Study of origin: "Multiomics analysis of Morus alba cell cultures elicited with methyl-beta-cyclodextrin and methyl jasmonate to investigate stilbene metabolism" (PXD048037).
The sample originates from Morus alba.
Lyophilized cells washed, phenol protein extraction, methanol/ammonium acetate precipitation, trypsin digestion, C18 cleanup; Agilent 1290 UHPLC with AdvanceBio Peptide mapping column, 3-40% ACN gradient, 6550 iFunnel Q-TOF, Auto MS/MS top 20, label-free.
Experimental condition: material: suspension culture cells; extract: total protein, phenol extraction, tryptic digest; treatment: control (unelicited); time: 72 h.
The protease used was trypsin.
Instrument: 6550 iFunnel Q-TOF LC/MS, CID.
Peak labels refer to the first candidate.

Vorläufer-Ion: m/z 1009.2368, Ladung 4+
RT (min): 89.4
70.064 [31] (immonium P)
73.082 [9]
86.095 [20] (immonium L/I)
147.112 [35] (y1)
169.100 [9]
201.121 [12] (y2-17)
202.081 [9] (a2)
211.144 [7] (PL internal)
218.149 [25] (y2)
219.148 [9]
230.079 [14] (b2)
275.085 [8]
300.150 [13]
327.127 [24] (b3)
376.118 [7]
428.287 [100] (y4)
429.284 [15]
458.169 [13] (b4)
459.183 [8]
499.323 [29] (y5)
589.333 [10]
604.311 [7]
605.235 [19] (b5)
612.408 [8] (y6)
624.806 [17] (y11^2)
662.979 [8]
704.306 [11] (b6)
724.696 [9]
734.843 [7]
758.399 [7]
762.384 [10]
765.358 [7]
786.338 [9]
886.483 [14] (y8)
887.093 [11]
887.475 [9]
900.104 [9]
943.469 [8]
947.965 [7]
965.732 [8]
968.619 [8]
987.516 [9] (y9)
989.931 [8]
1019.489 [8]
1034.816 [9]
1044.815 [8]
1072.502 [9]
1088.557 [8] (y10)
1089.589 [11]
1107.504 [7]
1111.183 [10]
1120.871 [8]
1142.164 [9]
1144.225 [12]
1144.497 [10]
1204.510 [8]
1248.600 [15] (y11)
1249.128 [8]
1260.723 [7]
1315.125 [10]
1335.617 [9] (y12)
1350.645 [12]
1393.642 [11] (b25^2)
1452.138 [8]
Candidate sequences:
1. (+43.01)-DAPMFVVGVNEH(+15.99)EYKPELNVVSNASC(+57.02)TTNC(+57.02)LAPLAK, probability 0.25
2. (+43.01)-DAPMFVVGVNEHEYKP(+15.99)ELNVVSNASC(+57.02)TTNC(+57.02)LAPLAK, probability 0.15
The fragments leave the site open.
Neutral mass: 4032.918 Da